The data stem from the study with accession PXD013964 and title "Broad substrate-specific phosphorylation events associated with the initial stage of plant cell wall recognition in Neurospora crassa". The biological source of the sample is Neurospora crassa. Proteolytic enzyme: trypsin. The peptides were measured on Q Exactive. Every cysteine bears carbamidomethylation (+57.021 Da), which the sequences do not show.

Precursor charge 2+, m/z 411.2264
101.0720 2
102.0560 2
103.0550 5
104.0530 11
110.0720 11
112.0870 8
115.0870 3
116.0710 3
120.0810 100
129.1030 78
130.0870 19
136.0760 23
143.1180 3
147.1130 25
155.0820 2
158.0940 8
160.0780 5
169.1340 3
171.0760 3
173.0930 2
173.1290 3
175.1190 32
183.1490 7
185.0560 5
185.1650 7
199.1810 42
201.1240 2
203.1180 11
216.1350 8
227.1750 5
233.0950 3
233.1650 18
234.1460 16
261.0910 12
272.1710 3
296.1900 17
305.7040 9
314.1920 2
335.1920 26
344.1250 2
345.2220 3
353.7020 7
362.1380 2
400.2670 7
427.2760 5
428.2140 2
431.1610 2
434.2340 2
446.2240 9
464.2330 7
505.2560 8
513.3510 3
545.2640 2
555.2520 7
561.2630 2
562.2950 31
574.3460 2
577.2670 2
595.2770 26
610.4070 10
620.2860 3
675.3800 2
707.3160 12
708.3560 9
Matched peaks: 129.1030 y(1)-H2O, 199.1810 a(2), 595.2770 y(5), 335.1920 y(3), 147.1130 y(1), 130.0870 y(1)-NH3, 234.1460 y(2), 104.0530 immonium M, 708.3560 y(6), 446.2240 y(4)-H2O, 216.1350 y(2)-H2O, 464.2330 y(4), 227.1750 b(2), 577.2670 y(5)-H2O, 102.0560 immonium E, 362.1380 internal MET, 344.1250 internal MET-H2O
Possible identities:
- IIMETSK, secure
Mods: none
Monoisotopic mass: 820.4364 Da
Error: +2.2 ppm
Explained intensity: 41%
Backbone bonds with an ion: 6 of 6
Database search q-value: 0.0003
Measured neutral mass: 820.438 Da